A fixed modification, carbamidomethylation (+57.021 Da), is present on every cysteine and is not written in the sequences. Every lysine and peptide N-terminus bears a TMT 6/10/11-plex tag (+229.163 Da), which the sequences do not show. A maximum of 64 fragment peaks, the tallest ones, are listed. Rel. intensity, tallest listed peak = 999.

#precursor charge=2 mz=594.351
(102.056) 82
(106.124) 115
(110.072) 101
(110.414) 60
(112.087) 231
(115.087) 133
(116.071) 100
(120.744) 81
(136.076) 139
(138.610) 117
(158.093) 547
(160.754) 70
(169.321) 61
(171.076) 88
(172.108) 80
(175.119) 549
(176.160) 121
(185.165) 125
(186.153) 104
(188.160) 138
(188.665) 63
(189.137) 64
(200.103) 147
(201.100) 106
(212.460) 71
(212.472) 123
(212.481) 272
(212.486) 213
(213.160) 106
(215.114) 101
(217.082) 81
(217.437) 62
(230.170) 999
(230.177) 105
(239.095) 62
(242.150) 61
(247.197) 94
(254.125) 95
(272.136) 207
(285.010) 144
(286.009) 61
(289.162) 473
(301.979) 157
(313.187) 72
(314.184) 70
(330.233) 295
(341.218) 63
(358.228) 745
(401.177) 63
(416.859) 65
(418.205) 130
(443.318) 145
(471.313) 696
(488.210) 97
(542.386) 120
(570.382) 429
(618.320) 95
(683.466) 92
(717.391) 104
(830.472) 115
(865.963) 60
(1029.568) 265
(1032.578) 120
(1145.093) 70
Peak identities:
175.12,y1
289.16,y3
418.21,y4
618.32,y6
717.39,y7
830.47,y8
358.23,b1
471.31,b2
570.38,b3
683.47,b4
158.09,y1-NH3
215.11,y2-NH3
272.14,y3-NH3
401.18,y4-NH3
488.21,y5-NH3
330.23,a1
443.32,a2
542.39,a3
185.17,internal LV-CO
213.16,internal LV
217.08,internal SE
102.06,imm E
112.09,imm R-NH3
230.17,tag ion
Best hit: QLVLSEGGR (confident, 99%)
PTMs: only the fixed ones
Backbone bonds with an ion: 7 of 8
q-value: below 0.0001
Measured neutral mass: 1186.687 Da
Order not fixed by the main ion series: none

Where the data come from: Sample from Drosophila melanogaster. Experimental condition: material: whole embryos; time: 3-5 h after egg laying (post-MZT); extract: iPOND streptavidin pull-down of EdU-labelled nascent chromatin; multiplexed conditions: EdU pulse and thymidine chase replicates. Digestion of the proteins employed trypsin. Fragmentation: HCD.